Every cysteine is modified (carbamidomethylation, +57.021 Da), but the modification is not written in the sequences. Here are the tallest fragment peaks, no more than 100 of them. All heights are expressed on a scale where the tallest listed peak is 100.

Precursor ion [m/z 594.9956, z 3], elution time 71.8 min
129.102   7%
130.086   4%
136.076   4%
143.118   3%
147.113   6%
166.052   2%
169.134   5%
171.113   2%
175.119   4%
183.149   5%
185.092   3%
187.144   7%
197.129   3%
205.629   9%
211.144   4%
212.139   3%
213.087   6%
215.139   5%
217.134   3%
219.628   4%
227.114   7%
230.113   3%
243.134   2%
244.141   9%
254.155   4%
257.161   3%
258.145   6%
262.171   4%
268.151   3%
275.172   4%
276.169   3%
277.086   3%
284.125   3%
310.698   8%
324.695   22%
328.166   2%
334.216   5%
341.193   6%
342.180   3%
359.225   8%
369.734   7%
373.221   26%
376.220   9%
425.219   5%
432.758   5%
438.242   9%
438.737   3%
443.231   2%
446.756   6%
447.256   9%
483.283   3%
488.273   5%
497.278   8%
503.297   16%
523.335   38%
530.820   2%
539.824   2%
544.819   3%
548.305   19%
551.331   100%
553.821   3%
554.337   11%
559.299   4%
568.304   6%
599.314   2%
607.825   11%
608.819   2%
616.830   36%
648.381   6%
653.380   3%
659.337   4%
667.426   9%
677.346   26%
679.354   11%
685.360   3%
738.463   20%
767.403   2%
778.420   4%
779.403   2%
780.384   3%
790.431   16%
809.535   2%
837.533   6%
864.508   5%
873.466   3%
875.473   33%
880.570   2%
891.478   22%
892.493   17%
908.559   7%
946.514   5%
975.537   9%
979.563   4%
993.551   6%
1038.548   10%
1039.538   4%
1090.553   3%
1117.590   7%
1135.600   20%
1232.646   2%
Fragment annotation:
129.102  y1-H2O+
130.086  y1-NH3+
147.113  y1+
183.149  internal PL-CO
187.144  internal TL-CO
197.129  internal TL-H2O
211.144  internal PL
215.139  internal TL
219.628  b4++
227.114  b2-NH3+
230.113  internal TQ
243.134  internal LE
244.141  b2+
257.161  y2-H2O+
258.145  y2-NH3+
275.172  y2+
276.169  b5++
324.695  b6++
341.193  b3+
342.180  internal PPF
373.221  b7++
376.220  y3+
438.242  b4+
443.231  internal PPFT
446.756  b8++
447.256  y4+
488.273  b9-H2O++
497.278  b9++
523.335  a5+
544.819  b10-H2O++
548.305  y5+
551.331  b5+
553.821  b10++
559.299  y10-H2O++
568.304  y10++
607.825  y11-H2O++
616.830  y11++
648.381  b6+
659.337  y6-H2O+
677.346  y6+
685.360  internal PPFTLE
790.431  y7+
873.466  y8-H2O+
875.473  b8-NH3+
891.478  y8+
975.537  b9-H2O+
993.551  b9+
1038.548  y9+
1117.590  y10-H2O+
1135.600  y10+
1232.646  y11+
Possible identities:
1. SRPPLPPFTLETATQK: 0.99
Calculated mass: 1781.9676 Da
Error: -1.5 ppm
Explained intensity: 69%
Measured neutral mass: 1781.965 Da

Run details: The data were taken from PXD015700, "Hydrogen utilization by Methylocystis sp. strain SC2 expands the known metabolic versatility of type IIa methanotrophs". The material is from Methylocystis hydrogenophila. Conditions of this sample: strain: SC2; material: cells. The peptides come from proteins digested with trypsin. The peptides were measured on Q Exactive.